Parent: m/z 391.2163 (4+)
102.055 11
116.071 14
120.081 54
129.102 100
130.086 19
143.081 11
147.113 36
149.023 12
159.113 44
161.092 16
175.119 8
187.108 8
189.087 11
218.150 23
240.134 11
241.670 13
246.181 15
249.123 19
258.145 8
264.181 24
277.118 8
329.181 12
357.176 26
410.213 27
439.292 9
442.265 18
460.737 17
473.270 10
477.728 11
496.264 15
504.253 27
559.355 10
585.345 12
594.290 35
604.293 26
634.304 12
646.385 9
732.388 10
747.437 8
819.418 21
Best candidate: LKEAISTSKEQEAK, probability 0.99
Elemental formula: C66H116N18O25; Calculated monoisotopic mass: 1560.8359 Da; Mass error: +0.1 ppm; Bond coverage: 8 of 13; Measured neutral mass: 1560.836 Da
Annotation: y1-H2O at 129.102 | y1 at 147.113 | y9 2+ at 504.253 | y7 2+ at 410.213 | y5 at 604.293 | y2 at 218.150 | y7 at 819.418 | y1-NH3 at 130.086 | b4 at 442.265 | y8 2+ at 460.737 | y3-H2O at 329.181 | immonium E at 102.055 | y6 at 732.388

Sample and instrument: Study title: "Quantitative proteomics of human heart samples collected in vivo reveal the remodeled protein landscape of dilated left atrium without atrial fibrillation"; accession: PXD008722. The sample is from Homo sapiens. The sample: material: right atrium biopsy; clinical group: mitral valve regurgitation; fraction: 5. The protein sample was treated with trypsin for digestion. The measurements used Q Exactive as the mass spectrometer and HCD for fragmentation.